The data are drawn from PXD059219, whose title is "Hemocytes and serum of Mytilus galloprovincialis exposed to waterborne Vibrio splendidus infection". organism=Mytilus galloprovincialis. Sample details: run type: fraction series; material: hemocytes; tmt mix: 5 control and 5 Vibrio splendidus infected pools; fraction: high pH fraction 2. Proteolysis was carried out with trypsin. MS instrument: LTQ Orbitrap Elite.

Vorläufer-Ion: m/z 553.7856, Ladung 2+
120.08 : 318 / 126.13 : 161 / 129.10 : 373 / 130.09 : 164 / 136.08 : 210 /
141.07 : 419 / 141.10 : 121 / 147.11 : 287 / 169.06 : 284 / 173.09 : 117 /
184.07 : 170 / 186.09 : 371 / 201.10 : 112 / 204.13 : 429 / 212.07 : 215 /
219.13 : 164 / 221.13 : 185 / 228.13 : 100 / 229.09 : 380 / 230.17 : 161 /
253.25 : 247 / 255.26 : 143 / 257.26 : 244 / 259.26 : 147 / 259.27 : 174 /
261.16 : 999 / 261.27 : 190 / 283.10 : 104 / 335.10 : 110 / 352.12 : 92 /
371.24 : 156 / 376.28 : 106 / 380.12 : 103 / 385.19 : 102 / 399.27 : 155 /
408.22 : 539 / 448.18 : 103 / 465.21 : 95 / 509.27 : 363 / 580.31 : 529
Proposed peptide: ANNNIATFGGK (prob. 0.99)
Modified residues: none; Formula: C47H75N15O16; Monoisotopic mass: 1105.5516 Da; Precursor error: +4.5 ppm; Matched intensity: 58%; Bonds covered: 7 of 10; Taxon: Mytilus galloprovincialis
What each peak is: 261.16 -> y_3; 408.22 -> y_4; 580.31 -> y_6; 204.13 -> y_2; 229.09 -> internal NN; 129.10 -> y_1-H2O; 186.09 -> b_2; 509.27 -> y_5; 120.08 -> imm F; 147.11 -> y_1; 169.06 -> b_2-NH3; 130.09 -> y_1-NH3; 173.09 -> internal AT; 201.10 -> internal NN-CO; 283.10 -> b_3-NH3; 228.13 -> internal NI